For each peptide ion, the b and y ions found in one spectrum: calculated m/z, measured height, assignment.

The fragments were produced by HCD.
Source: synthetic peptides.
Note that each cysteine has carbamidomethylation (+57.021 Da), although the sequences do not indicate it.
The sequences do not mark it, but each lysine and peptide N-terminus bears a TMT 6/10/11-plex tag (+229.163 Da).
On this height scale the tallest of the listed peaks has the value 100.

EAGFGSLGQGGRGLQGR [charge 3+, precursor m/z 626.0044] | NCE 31
{175.119, 35} y1+
{232.140, 13} y2+
{359.213, 40} b1+
{360.199, 10} y3+
{430.250, 15} b2+
{464.757, 6} y9++
{487.271, 14} b3+
{530.305, 38} y5+
{621.837, 14} y13++
{634.340, 18} b4+
{673.854, 24} b12++
{691.361, 36} b5+
{723.882, 54} y15++
{758.907, 19} b14++
{759.400, 100} y16++
{778.393, 100} b6+
{822.936, 32} b15++
{851.447, 60} b16++
{891.477, 24} b7+
{948.499, 24} b8+
{1076.557, 15} b9+

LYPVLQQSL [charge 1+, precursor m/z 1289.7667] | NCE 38
{132.102, 1} y1+
{219.134, 3} y2+
{343.254, 100} b1+
{347.193, 2} y3+
{506.318, 90} b2+
{603.370, 17} b3+
{702.439, 30} b4+
{784.456, 1} y7+
{815.523, 11} b5+
{943.581, 5} b6+
{1071.640, 1} b7+

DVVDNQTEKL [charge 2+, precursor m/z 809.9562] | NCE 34
{345.197, 100} b1+
{444.266, 59} b2+
{489.360, 34} y2+
{543.334, 30} b3+
{618.402, 14} y3+
{658.361, 60} b4+
{719.450, 15} y4+
{744.409, 15} b9++
{772.404, 10} b5+
{847.509, 5} y5+
{900.462, 9} b6+
{961.552, 23} y6+
{1001.510, 5} b7+
{1076.578, 12} y7+
{1130.553, 7} b8+
{1175.647, 8} y8+
{1274.715, 5} y9+

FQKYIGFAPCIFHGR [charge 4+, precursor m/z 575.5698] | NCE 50
{175.119, 62} y1+
{185.103, 10} y3++
{232.140, 31} y2+
{258.638, 3} y4++
{369.199, 31} y3+
{377.239, 26} b1+
{431.781, 100} b3++
{505.297, 24} b2+
{513.313, 82} b4++
{516.268, 42} y4+
{569.855, 32} b5++
{598.366, 70} b6++
{629.352, 20} y5+
{671.900, 14} b7++
{789.382, 22} y6+
{862.555, 4} b3+
{886.435, 14} y7+
{1025.618, 5} b4+
{1195.724, 4} b6+

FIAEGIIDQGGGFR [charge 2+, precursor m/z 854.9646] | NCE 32
{175.119, 14} y1+
{322.187, 1} y2+
{377.239, 53} b1+
{379.209, 2} y3+
{436.230, 2} y4+
{490.323, 36} b2+
{493.252, 5} y5+
{561.360, 22} b3+
{621.310, 100} y6+
{690.402, 26} b4+
{736.337, 8} y7+
{747.424, 18} b5+
{849.421, 9} y8+
{860.508, 23} b6+
{962.505, 4} y9+
{973.592, 12} b7+
{1019.527, 27} y10+
{1088.619, 44} b8+
{1148.569, 13} y11+
{1216.677, 4} b9+
{1219.607, 30} y12+
{1273.699, 2} b10+
{1330.720, 2} b11+
{1332.691, 22} y13+
{1387.742, 2} b12+
{1534.810, 4} b13+

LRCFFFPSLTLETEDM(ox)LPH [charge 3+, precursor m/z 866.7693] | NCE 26
{156.077, 12} y1+
{253.130, 100} y2+
{366.214, 5} y3+
{477.265, 6} b5++
{513.249, 12} y4+
{550.799, 22} b6++
{599.326, 9} b7++
{628.276, 7} y5+
{642.842, 9} b8++
{699.384, 22} b9++
{749.908, 38} b10++
{757.319, 5} y6+
{806.454, 22} b4+
{858.366, 17} y7+
{870.971, 46} b12++
{921.495, 12} b13++
{986.016, 9} b14++
{987.409, 16} y8+
{1043.529, 37} b15++
{1100.591, 12} b6+
{1117.047, 36} b16++
{1173.589, 59} b17++
{1201.541, 6} y10+